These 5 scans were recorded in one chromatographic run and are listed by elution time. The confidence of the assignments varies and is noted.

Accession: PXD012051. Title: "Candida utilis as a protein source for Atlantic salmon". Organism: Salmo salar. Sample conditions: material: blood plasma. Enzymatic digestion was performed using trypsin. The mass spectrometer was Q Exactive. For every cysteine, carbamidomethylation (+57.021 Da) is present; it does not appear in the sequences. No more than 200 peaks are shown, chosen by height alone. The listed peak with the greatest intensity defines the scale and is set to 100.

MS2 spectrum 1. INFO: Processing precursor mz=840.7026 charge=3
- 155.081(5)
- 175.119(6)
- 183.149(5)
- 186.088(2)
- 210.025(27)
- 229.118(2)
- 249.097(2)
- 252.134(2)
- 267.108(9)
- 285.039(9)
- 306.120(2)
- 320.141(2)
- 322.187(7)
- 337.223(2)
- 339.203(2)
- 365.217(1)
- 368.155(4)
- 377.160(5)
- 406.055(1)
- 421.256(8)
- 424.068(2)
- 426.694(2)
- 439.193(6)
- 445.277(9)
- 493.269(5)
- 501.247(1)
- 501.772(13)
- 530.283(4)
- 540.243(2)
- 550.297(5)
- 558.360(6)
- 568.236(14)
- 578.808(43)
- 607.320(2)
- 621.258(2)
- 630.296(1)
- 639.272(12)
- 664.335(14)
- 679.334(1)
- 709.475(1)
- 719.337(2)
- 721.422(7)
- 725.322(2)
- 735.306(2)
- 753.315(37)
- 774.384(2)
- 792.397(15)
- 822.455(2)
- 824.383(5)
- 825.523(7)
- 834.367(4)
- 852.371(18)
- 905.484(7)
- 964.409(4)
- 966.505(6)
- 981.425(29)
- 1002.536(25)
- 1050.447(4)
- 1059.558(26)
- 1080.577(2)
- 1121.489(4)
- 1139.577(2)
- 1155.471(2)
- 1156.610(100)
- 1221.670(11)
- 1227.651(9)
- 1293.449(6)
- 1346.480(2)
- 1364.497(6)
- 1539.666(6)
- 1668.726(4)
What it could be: {"EGM(+15.99)LNSSVKTGN(+0.98)ESGSNMSDSGSVK via the M+1 peak": 0.40, "CM(+15.99)DSQFQCSNRRCIPTTWR via the M+1 peak": 0.10, "EGM(+15.99)LNSSVKTGNESGSN(+0.98)MSDSGSVK via the M+1 peak": 0.05, "EGM(+15.99)LNSSVKTGNESGSNMSDSGSVK via the M+2 peak": 0.05}
Peak labels (best match): 679.334: y7; 735.306: b7; 834.367: b8; 964.409: b19²⁺; 1050.447: y11-H2O; 1668.726: y17-NH3

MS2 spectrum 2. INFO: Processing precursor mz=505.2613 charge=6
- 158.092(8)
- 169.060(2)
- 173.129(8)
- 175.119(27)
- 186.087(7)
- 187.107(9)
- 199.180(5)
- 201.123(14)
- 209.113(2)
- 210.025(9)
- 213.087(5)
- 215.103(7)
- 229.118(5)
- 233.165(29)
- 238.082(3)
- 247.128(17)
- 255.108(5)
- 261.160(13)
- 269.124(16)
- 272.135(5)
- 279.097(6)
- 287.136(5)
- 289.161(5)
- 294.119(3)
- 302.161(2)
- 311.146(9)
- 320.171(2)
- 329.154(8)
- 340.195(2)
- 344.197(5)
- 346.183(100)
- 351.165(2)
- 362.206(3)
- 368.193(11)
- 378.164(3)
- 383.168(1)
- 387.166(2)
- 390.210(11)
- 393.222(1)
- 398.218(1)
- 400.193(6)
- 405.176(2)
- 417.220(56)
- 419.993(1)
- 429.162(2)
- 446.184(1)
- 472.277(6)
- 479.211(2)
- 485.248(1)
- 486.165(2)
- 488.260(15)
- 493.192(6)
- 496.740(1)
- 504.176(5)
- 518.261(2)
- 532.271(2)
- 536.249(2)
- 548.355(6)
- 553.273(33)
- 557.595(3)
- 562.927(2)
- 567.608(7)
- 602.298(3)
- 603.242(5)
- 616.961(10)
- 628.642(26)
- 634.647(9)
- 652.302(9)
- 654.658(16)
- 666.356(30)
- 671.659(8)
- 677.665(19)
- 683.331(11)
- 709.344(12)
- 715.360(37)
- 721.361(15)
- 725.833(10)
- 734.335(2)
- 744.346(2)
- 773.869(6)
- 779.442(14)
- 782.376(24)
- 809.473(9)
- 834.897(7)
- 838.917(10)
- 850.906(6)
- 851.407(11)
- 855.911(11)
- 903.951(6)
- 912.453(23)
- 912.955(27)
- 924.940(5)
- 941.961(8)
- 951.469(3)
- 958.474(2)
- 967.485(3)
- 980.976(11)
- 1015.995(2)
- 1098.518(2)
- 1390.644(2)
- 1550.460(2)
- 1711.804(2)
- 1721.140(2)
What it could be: {"IFTLNHSMRPHNDVFH(+15.99)ISIFNAAGNR via the M+2 peak": 0.55, "IFTLNHSM(+15.99)RPHNDVFHISIFNAAGNR via the M+2 peak": 0.25}
Too few site-determining ions to place the modification firmly.
Peak labels (best match): 158.092: y1-NH3; 175.119: y1; 209.113: y4²⁺; 233.165: a2; 261.160: b2; 272.135: y2-NH3; 289.161: y2; 329.154: y3-NH3; 344.197: b3-H2O; 346.183: y3; 362.206: b3; 400.193: y4-NH3; 417.220: y4; 488.260: y5; 602.298: y6; 773.869: b13-NH3²⁺; 782.376: b13²⁺

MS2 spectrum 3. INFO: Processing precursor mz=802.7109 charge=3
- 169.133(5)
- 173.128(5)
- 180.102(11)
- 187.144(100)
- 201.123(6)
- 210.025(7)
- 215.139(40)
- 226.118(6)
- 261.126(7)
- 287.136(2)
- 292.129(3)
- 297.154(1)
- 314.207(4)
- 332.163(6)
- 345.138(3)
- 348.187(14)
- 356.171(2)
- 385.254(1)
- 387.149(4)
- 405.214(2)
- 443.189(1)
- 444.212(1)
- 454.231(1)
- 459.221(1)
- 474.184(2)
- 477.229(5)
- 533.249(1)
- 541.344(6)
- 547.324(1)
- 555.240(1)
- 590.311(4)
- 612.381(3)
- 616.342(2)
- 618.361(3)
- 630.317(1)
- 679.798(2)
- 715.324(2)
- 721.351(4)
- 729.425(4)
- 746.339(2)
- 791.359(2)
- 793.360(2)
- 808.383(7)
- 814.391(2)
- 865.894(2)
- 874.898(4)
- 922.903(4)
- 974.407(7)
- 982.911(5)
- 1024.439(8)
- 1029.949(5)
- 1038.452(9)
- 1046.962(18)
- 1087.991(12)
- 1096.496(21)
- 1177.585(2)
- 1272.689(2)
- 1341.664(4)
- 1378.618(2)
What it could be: no reliable match

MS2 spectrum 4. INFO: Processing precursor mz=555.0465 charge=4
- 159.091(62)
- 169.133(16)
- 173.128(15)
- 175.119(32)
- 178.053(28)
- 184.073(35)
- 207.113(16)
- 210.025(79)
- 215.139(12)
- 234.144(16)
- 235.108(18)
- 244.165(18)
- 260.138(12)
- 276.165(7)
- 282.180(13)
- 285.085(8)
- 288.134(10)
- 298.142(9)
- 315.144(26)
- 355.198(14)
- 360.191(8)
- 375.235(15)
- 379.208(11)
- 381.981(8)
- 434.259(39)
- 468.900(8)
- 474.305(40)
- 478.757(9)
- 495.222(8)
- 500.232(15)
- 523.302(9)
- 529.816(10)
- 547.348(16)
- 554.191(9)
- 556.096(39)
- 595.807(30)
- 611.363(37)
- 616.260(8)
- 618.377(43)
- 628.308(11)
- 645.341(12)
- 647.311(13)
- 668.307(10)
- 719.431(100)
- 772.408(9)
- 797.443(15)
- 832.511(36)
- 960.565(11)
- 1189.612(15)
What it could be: {"SGQFNLPAIVSFGTWHVVTR via the M+1 peak": 0.90}
Calculated monoisotopic mass: 2215.1538 Da | Organism: Salmo salar | Stretches of unproven order: S1-L6, P7-V10, S11-T14
Peak labels: 159.091: imm(W); 175.119: y1; 276.165: y2; 282.180: internal LPA; 375.235: y3; 474.305: y4; 611.363: y5; 647.311: b6; 797.443: y6; 1189.612: y10

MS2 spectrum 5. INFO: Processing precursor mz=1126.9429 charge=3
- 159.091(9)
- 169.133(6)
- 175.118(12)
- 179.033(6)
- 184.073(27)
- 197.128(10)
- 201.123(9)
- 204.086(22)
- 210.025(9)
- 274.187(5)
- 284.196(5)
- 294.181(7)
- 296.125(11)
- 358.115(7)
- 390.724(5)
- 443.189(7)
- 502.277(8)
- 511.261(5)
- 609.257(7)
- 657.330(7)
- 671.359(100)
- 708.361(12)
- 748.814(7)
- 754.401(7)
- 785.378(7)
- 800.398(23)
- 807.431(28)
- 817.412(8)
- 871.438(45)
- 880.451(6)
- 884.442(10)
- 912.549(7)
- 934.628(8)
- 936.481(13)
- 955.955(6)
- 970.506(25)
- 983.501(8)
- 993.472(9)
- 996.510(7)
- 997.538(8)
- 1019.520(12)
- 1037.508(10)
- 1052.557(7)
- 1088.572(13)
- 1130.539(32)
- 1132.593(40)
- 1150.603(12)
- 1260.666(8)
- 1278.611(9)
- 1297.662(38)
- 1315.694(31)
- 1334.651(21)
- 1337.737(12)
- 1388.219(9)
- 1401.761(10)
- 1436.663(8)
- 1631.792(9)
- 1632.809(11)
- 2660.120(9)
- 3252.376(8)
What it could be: {"KHGSTIMGAIGNAVGLIDDLVGGLSALSDLHAFK via the M+1 peak": 0.60}
Peak labels: 294.181: y2; 502.277: y4; 511.261: b5; 754.401: b16²⁺; 800.398: y7-NH3; 817.412: y7; 996.510: b10; 1088.572: y10; 1297.662: y13-H2O; 1315.694: y13